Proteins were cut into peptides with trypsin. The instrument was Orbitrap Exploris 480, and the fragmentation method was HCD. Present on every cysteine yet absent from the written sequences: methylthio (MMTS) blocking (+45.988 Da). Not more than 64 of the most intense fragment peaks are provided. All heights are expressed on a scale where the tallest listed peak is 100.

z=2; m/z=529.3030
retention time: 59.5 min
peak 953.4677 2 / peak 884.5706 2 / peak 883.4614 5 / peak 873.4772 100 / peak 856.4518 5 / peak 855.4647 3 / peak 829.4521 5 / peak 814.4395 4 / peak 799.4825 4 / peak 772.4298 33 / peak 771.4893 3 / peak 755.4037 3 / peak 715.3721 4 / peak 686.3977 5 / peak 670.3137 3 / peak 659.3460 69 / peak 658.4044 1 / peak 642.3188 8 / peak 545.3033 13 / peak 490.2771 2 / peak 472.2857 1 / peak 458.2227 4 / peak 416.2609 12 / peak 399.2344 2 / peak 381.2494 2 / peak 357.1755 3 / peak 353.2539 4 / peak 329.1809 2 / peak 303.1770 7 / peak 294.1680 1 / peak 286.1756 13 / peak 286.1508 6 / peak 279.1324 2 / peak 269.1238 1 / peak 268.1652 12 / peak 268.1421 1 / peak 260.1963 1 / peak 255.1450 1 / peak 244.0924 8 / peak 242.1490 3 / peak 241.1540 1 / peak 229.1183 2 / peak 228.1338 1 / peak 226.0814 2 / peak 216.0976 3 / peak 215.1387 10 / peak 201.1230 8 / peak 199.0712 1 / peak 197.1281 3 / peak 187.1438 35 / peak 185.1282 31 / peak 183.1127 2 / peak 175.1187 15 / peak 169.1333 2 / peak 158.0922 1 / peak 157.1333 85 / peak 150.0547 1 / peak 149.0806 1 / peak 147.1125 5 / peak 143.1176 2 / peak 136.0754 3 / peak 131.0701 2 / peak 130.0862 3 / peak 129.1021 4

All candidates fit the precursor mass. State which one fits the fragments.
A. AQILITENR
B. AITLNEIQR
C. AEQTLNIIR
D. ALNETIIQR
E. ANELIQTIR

The answer is B.

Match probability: 0.99
Annotation: {"157.1333": "a2", "158.0922": "y1-NH3", "175.1187": "y1", "185.1282": "b2", "187.1438": "int. IT-CO", "197.1281": "int. IT-H2O", "215.1387": "int. IT", "216.0976": "int. NE-CO", "226.0814": "int. NE-H2O", "228.1338": "int. LN", "242.1490": "int. IQ", "244.0924": "int. NE", "268.1652": "b3-H2O", "286.1508": "y2-NH3", "286.1756": "b3", "303.1770": "y2", "329.1809": "int. TLN", "357.1755": "int. LNE", "381.2494": "b4-H2O", "399.2344": "y3-NH3", "416.2609": "y3", "458.2227": "int. TLNE", "545.3033": "y4", "642.3188": "y5-NH3", "659.3460": "y5", "755.4037": "y6-NH3", "772.4298": "y6", "855.4647": "y7-H2O", "856.4518": "y7-NH3", "873.4772": "y7"}